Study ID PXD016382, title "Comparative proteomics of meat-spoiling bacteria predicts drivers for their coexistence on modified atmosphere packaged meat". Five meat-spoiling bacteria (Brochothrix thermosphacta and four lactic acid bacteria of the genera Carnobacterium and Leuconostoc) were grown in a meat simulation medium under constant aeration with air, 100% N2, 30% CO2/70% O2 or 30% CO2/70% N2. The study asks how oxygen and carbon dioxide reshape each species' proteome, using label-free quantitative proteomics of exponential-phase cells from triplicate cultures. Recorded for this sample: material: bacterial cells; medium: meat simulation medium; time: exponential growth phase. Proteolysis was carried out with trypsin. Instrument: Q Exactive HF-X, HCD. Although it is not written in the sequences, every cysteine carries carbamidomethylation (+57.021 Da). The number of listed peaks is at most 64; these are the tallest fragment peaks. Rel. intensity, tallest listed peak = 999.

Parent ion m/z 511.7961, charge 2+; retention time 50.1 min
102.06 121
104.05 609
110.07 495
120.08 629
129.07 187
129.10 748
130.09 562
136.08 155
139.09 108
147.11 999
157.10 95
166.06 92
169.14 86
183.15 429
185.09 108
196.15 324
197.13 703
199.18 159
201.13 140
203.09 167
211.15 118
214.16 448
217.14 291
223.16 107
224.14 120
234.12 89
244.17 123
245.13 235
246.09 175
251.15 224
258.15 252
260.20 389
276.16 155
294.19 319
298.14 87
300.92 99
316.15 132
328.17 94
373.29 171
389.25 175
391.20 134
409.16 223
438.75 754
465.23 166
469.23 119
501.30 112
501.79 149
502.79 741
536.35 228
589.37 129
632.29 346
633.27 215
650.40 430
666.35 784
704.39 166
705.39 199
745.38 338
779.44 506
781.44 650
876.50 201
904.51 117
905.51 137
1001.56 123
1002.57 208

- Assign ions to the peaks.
  104.05 (imm M), 129.10 (y1-H2O), 130.09 (y1-NH3), 136.08 (imm Y), 147.11 (y1), 214.16 (a2), 224.14 (b2-H2O), 260.20 (y2), 373.29 (y3), 391.20 (int(NYL)), 409.16 (int(MNY)), 469.23 (b4-H2O), 502.79 (precursor-H2O++), 536.35 (y4), 632.29 (b5-H2O), 633.27 (b5-NH3), 650.40 (y5), 745.38 (b6-H2O), 781.44 (y6)

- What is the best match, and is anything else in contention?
  QIMNYLLK
Posterior probability: 0.99
Likely also present: M(ox)MLHPSIDSLLEK, 3+, precursor 510.60. Ions: 276.16 (y2), 389.25 (y3), 589.37 (y5), 704.39 (y6), 904.51 (y8), 1001.56 (y9)